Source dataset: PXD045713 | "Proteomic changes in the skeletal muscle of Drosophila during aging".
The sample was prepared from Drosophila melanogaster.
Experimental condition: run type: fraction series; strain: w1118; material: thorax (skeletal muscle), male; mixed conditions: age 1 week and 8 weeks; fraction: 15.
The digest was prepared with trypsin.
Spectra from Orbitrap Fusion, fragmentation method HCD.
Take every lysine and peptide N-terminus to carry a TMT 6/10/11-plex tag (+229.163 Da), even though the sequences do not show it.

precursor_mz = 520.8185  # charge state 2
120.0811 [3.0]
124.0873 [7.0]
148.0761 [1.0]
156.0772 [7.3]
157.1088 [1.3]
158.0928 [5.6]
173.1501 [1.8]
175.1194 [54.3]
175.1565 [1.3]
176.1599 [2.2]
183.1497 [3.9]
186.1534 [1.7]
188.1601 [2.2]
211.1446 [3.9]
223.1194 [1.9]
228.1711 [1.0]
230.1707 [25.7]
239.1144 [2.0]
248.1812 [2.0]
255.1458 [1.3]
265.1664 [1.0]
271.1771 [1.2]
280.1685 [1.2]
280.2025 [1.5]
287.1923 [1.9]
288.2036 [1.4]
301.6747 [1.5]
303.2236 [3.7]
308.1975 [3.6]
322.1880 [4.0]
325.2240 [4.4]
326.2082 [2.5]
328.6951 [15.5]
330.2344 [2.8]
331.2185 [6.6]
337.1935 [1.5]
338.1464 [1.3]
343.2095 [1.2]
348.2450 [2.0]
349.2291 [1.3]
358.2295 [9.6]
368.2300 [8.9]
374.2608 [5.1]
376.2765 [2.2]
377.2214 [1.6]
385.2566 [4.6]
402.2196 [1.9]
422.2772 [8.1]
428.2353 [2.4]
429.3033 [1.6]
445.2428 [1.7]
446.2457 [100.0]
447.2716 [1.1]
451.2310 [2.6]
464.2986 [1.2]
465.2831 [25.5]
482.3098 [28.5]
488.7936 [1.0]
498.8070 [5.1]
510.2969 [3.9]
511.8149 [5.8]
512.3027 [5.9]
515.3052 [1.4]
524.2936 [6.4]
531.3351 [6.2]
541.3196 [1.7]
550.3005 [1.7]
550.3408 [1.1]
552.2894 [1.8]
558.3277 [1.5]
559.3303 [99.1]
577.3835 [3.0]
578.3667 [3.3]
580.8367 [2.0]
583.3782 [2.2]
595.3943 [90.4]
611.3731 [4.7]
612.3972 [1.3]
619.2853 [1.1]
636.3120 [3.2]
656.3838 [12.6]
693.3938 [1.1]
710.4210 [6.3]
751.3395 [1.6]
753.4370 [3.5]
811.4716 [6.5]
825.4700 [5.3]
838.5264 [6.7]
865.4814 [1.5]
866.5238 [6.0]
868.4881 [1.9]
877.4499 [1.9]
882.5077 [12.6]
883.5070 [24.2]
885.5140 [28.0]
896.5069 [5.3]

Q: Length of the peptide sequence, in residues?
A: Residues: 7.

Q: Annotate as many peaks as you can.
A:
y1: 175.1194
y2: 288.2036
y3: 385.2566
y4: 482.3098
y5: 595.3943
y6: 710.4210
b1: 331.2185
b2: 446.2457
b3: 559.3303
b4: 656.3838
b5: 753.4370
b6: 866.5238
y1-H2O: 157.1088
y1-NH3: 158.0928
y2-NH3: 271.1771
y3-NH3: 368.2300
y4-H2O: 464.2986
y4-NH3: 465.2831
y5-NH3: 578.3667
y6-NH3: 693.3938
b2-H2O: 428.2353
b3-H2O: 541.3196
a1: 303.2236
a3: 531.3351
a6: 838.5264
p-H2O++: 511.8149
p-NH3++: 512.3027
int LP-CO: 183.1497
int LP: 211.1446
int LPP: 308.1975
intact tag: 230.1707

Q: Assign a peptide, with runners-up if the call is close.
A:
1. TDLPPIR: 0.99

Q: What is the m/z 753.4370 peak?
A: m/z 753.4370, ion b5, the first 5 residues (TDLPP), charge 1+.

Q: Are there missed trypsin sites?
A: Count: 0.